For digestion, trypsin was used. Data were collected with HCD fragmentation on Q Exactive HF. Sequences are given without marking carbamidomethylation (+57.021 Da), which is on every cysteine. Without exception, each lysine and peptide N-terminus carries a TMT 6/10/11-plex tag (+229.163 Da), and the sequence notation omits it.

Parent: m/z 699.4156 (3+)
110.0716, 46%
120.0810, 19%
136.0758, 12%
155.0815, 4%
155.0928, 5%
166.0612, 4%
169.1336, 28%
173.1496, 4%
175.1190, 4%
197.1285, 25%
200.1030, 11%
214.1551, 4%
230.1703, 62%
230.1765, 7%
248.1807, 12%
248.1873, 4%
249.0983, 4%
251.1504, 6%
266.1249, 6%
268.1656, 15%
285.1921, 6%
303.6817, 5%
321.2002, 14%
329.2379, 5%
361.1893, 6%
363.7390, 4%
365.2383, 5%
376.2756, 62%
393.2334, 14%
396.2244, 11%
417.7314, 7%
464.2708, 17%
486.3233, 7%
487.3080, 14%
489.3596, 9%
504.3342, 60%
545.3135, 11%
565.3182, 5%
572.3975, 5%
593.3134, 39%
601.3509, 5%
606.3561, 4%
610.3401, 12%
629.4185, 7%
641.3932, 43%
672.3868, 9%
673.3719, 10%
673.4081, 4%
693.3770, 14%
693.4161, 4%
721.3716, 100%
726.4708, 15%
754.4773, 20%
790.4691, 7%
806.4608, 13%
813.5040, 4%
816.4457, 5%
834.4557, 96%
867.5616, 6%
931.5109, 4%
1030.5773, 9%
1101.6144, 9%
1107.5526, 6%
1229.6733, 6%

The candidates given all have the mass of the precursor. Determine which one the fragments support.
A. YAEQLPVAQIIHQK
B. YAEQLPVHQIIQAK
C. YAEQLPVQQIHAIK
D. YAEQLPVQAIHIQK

Final answer: A, YAEQLPVAQIIHQK.

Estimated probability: 0.99
Assignments:
  110.0716 immonium H
  136.0758 immonium Y
  169.1336 internal-PV-CO
  197.1285 internal-PV
  200.1030 internal-AQ
  230.1703 intact tag
  251.1504 internal-IH
  266.1249 internal-HQ
  268.1656 internal-PVA
  321.2002 y3^2
  365.2383 a1
  376.2756 y1
  393.2334 b1
  396.2244 internal-PVAQ
  464.2708 b2
  486.3233 y2-H2O
  487.3080 y2-NH3
  504.3342 y2
  565.3182 a3
  593.3134 b3
  641.3932 y3
  693.3770 a4
  693.4161 precursor-H2O^3
  721.3716 b4
  754.4773 y4
  806.4608 a5
  816.4457 b5-H2O
  834.4557 b5
  867.5616 y5
  931.5109 b6
  1030.5773 b7
  1101.6144 b8
  1229.6733 b9